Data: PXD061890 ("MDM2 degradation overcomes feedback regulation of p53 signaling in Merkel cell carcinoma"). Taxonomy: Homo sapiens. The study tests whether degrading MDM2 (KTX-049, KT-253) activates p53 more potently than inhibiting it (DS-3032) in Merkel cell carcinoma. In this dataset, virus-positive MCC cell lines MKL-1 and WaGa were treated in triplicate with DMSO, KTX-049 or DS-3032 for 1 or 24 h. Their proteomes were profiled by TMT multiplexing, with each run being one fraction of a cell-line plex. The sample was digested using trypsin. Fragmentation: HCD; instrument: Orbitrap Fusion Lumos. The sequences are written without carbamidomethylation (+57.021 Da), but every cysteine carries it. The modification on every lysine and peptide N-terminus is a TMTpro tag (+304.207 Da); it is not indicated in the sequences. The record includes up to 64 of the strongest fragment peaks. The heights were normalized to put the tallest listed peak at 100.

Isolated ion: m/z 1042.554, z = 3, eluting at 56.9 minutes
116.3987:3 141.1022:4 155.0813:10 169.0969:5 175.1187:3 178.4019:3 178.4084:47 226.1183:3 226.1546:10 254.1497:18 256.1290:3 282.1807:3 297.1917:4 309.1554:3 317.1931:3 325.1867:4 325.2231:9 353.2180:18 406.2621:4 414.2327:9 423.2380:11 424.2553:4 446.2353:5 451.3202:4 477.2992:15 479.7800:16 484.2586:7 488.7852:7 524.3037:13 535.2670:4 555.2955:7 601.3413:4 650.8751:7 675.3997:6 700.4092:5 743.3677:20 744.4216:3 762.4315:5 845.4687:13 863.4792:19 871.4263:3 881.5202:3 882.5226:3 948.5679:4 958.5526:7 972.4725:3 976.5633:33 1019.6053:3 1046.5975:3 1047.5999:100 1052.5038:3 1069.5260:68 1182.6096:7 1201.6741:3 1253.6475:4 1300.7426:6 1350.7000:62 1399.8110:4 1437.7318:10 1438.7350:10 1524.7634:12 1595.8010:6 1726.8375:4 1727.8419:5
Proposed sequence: TAPTSTIAPGVVMASSPALPTQPAEEAAR (high, 99%)
Molecular formula: C129[13C]7H226N34[15N]2O45S
Share of listed intensity explained: 76%
Backbone bonds with an ion: 23 of 28
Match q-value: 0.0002
From protein: Cyclic AMP-responsive element-binding protein 1 (CREB1, P16220)
Residues: 242-270
Protein's organism: Homo sapiens
Explained peaks: [(141.1022, "int AP-CO"), (155.0813, "int PG"), (169.0969, "int AP"), (175.1187, "y1"), (226.1183, "int QP"), (254.1497, "int PGV"), (256.1290, "int SPA"), (282.1807, "int IAP"), (317.1931, "y3"), (325.1867, "int APGV"), (353.2180, "int PGVV"), (406.2621, "b1"), (446.2353, "y4"), (477.2992, "b2"), (484.2586, "int PGVVM"), (535.2670, "y10^2+"), (555.2955, "int PGVVMA"), (675.3997, "b4"), (743.3677, "y7"), (744.4216, "b5-H2O"), (762.4315, "b5"), (845.4687, "b6-H2O"), (863.4792, "b6"), (871.4263, "y8"), (948.5679, "a7"), (958.5526, "b7-H2O"), (972.4725, "y9"), (976.5633, "b7"), (1019.6053, "a8"), (1047.5999, "b8"), (1052.5038, "y10-NH3"), (1069.5260, "y10"), (1182.6096, "y11"), (1201.6741, "b10"), (1253.6475, "y12"), (1300.7426, "b11"), (1350.7000, "y13"), (1399.8110, "b12"), (1437.7318, "y14"), (1438.7350, "y14 isotope"), (1524.7634, "y15"), (1595.8010, "y16"), (1726.8375, "y17"), (1727.8419, "y17 isotope")]